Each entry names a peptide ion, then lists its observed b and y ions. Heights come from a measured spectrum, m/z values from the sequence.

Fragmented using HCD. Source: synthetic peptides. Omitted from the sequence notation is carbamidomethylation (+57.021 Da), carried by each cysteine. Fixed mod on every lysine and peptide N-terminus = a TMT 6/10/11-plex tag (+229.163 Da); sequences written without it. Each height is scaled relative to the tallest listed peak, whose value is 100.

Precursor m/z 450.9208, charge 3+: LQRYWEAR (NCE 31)
175.119	33	y1
246.156	88	y2
281.143	1	y4++
314.211	26	b3++
343.254	19	b1
362.674	2	y5++
375.199	25	y3
395.742	6	b4++
440.725	2	y6++
471.313	14	b2
488.782	15	b5++
504.754	7	y7++
553.303	100	b6++
561.278	42	y4
588.822	25	b7++
724.341	27	y5
1105.599	1	b6

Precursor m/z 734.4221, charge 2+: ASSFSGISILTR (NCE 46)
175.119	100	y1
276.167	11	y2
301.207	34	b1
388.239	23	b2
389.251	10	y3
475.271	39	b3
502.335	6	y4
589.367	8	y5
622.340	29	b4
709.372	32	b5
759.472	5	y7
766.393	90	b6
846.504	7	y8
879.477	20	b7
966.509	22	b8
993.573	2	y9
1080.605	6	y10
1167.637	5	y11

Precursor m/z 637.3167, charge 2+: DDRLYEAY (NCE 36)
182.081	52	y1
253.118	21	y2
345.197	33	b1
365.208	11	b4++
446.740	21	b5++
460.224	40	b2
511.261	100	b6++
546.780	27	b7++
616.325	8	b3
729.409	3	b4
814.409	55	y6
892.473	7	b5
929.436	96	y7
1021.515	12	b6
1092.552	4	b7

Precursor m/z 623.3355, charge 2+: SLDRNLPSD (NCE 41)
221.077	23	y2
317.202	30	b1
318.130	86	y3
351.211	61	b4++
408.232	58	b5++
430.286	35	b2
431.214	5	y4
464.774	14	b6++
513.301	7	b7++
545.313	100	b3
556.817	12	b8++
701.358	86	y6
815.457	12	b5
816.385	11	y7
929.469	19	y8

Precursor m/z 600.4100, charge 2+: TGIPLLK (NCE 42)
331.218	18	b1
376.276	44	y1
388.239	80	b2
489.360	30	y2
501.323	71	b3
598.376	4	b4
602.444	9	y3
699.497	100	y4
711.460	14	b5
812.581	2	y5
824.544	6	b6
869.602	6	y6

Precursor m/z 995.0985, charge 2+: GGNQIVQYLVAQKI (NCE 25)
458.256	6	b3
489.360	23	y2
586.315	19	b4
617.418	27	y3
688.456	48	y4
699.399	31	b5
787.524	16	y5
798.467	34	b6
900.608	20	y6
926.526	14	b7
929.551	100	b13++
1063.671	18	y7
1089.589	13	b8
1191.730	11	y8
1202.673	13	b9
1290.798	18	y9
1301.741	17	b10
1372.779	11	b11

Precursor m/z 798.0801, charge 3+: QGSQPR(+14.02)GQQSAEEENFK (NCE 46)
120.081	20	imm. F
358.229	48	b1
376.276	54	y1
415.250	23	b2
449.259	4	b6++
502.282	46	b3
523.344	28	y2
541.799	5	b8++
605.828	4	b9++
630.341	100	b4
637.387	20	y3
649.344	5	b10++
684.863	5	b11++
727.394	8	b5
749.384	13	b12++
766.430	13	y4
813.905	7	b13++
878.427	4	b14++
895.472	8	y5
935.448	4	b15++
1024.515	7	y6
1095.552	5	y7
1182.584	7	y8

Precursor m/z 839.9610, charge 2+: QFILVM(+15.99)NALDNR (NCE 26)
289.162	100	y2
358.229	40	b1
505.297	20	b2
618.381	40	b3
731.465	20	b4
830.534	20	b5
1390.760	20	b10

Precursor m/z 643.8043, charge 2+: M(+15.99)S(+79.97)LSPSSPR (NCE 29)
175.119	12	y1
272.172	37	y2
359.204	12	y3
377.206	18	b1
446.236	41	y4
543.289	100	y5
544.204	15	b2
630.321	44	y6
657.288	4	b3
743.405	53	y7
744.320	13	b4
910.403	8	y8

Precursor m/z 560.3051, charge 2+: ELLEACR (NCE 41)
175.119	77	y1
335.150	10	y2
359.213	74	b1
406.187	58	y3
472.297	88	b2
535.229	14	y4
585.381	77	b3
648.313	19	y5
714.424	100	b4
761.397	44	y6
785.461	27	b5

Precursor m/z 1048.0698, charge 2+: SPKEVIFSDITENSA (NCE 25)
291.130	7	y3
317.202	14	b1
420.173	4	y4
521.220	10	y5
630.392	12	b7++
634.304	5	y6
673.908	6	b8++
731.421	86	b9++
771.513	3	b3
787.963	57	b10++
836.363	4	y8
838.487	59	b11++
889.972	5	y14++
900.555	5	b4
903.008	97	b12++
960.030	99	b13++
983.432	5	y9
999.624	13	b5
1003.546	100	b14++
1096.516	3	y10
1112.708	18	b6
1259.776	10	b7
1346.808	4	b8
1461.835	8	b9
1574.919	8	b10
1778.937	4	y14